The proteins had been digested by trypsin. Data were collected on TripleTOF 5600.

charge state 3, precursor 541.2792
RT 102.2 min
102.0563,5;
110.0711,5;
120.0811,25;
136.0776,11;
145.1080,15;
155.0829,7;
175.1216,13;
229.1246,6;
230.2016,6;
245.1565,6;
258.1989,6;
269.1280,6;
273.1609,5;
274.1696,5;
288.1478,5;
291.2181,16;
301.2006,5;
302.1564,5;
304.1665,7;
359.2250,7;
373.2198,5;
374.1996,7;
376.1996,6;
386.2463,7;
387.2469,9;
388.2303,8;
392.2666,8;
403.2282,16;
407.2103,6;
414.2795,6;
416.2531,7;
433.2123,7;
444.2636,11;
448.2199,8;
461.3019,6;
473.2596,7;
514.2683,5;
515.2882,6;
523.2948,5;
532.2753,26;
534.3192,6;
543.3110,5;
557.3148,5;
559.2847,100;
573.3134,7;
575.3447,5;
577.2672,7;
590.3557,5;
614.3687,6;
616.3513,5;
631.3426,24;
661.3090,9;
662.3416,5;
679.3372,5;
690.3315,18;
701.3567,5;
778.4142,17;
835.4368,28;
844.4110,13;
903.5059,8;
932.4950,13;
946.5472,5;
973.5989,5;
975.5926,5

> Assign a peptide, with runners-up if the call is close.
[+144.1021]-LEGDMPGFVEVER 0.99

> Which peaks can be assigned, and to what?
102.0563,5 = immonium E;
110.0711,5 = n/a;
120.0811,25 = immonium F;
136.0776,11 = n/a;
145.1080,15 = n/a;
155.0829,7 = int PG;
175.1216,13 = y1;
229.1246,6 = n/a;
230.2016,6 = a1;
245.1565,6 = n/a;
258.1989,6 = b1;
269.1280,6 = n/a;
273.1609,5 = n/a;
274.1696,5 = n/a;
288.1478,5 = n/a;
291.2181,16 = n/a;
301.2006,5 = n/a;
302.1564,5 = n/a;
304.1665,7 = y2;
359.2250,7 = n/a;
373.2198,5 = n/a;
374.1996,7 = n/a;
376.1996,6 = n/a;
386.2463,7 = n/a;
387.2469,9 = b2;
388.2303,8 = n/a;
392.2666,8 = n/a;
403.2282,16 = y3;
407.2103,6 = n/a;
414.2795,6 = n/a;
416.2531,7 = n/a;
433.2123,7 = int GFVE;
444.2636,11 = b3;
448.2199,8 = n/a;
461.3019,6 = n/a;
473.2596,7 = n/a;
514.2683,5 = y4-H2O;
515.2882,6 = n/a;
523.2948,5 = n/a;
532.2753,26 = y4;
534.3192,6 = n/a;
543.3110,5 = n/a;
557.3148,5 = n/a;
559.2847,100 = b4;
573.3134,7 = n/a;
575.3447,5 = n/a;
577.2672,7 = n/a;
590.3557,5 = n/a;
614.3687,6 = n/a;
616.3513,5 = n/a;
631.3426,24 = y5;
661.3090,9 = n/a;
662.3416,5 = n/a;
679.3372,5 = n/a;
690.3315,18 = b5;
701.3567,5 = n/a;
778.4142,17 = y6;
835.4368,28 = y7;
844.4110,13 = b7;
903.5059,8 = n/a;
932.4950,13 = y8;
946.5472,5 = n/a;
973.5989,5 = n/a;
975.5926,5 = n/a

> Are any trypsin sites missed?
Zero.

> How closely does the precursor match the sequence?
Calc. m/z 541.2719, error +13.4 ppm.

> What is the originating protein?
Uncharacterized protein (DN052_15680, A0A2W1KC92), residues 30 to 42.

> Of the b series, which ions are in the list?
b1, b2, b3, b4, b5 and b7.